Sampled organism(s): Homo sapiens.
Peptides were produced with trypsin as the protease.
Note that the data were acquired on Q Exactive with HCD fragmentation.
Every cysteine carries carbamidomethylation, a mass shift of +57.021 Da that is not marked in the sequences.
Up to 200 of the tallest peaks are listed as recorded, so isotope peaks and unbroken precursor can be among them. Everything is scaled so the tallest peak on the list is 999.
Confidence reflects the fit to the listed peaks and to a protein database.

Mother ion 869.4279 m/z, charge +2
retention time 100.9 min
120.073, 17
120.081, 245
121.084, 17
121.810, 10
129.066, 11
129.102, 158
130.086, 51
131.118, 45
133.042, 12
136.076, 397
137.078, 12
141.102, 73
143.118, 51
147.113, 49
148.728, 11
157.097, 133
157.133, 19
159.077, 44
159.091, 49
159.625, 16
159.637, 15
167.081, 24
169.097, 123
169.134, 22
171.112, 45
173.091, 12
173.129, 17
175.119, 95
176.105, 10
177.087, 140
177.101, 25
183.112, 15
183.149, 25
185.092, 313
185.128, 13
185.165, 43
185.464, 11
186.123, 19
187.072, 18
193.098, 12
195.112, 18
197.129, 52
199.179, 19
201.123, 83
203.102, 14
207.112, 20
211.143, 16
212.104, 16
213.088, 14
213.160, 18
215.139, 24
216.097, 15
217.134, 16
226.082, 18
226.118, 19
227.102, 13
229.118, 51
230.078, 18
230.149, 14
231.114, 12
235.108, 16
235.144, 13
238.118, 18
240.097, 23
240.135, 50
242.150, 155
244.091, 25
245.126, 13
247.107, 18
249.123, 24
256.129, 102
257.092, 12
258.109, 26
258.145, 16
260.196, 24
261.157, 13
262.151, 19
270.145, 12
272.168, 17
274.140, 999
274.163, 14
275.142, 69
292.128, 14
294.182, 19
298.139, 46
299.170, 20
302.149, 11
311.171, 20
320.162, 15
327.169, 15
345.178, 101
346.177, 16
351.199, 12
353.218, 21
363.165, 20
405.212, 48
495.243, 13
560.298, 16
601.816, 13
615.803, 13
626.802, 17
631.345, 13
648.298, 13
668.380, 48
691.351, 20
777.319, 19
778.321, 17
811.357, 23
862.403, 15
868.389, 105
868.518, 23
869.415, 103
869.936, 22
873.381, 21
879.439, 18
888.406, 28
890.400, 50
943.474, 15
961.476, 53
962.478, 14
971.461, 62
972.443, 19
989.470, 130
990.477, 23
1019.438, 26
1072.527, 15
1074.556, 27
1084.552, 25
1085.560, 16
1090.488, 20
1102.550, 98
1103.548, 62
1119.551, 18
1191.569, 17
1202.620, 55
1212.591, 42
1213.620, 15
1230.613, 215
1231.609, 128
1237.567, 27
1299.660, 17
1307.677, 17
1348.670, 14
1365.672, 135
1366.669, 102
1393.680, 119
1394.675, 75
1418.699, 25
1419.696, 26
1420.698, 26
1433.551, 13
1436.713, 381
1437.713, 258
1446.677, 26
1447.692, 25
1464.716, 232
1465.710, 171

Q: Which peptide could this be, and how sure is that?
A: ENDFDRLVLQYAPSA [0.99]

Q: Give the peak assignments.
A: 120.081 imm. F; 121.084 imm. F isotope; 136.076 imm. Y; 137.078 imm. Y isotope; 141.102 internal AP-CO; 157.097 internal PS-CO; 159.077 y2-H2O; 167.081 internal PS-H2O; 169.097 internal AP; 177.087 y2; 185.092 internal PS; 185.165 internal LV-CO; 207.112 internal YA-CO; 213.160 internal LV; 216.097 a2; 226.082 b2-H2O; 230.078 internal ND; 235.108 internal YA; 242.150 internal LQ; 244.091 b2; 256.129 y3-H2O; 274.140 y3; 275.142 y3 isotope; 292.128 internal QY; 327.169 y4-H2O; 345.178 y4; 346.177 y4 isotope; 363.165 internal QYA; 405.212 internal LQY; 495.243 b8 2+; 615.803 b10 2+; 777.319 b6; 778.321 b6 isotope; 862.403 a7; 873.381 b7-NH3; 890.400 b7; 961.476 a8; 962.478 a8 isotope; 971.461 b8-H2O; 972.443 b8-NH3; 989.470 b8; 990.477 b8 isotope; 1074.556 a9; 1084.552 b9-H2O; 1085.560 b9-H2O isotope; 1102.550 b9; 1103.548 b9 isotope; 1202.620 a10; 1212.591 b10-H2O; 1230.613 b10; 1231.609 b10 isotope; 1365.672 a11; 1366.669 a11 isotope; 1393.680 b11; 1394.675 b11 isotope; 1436.713 a12; 1437.713 a12 isotope; 1464.716 b12; 1465.710 b12 isotope

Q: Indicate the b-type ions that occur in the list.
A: b2, b6, b7, b8, b9, b10, b11 and b12.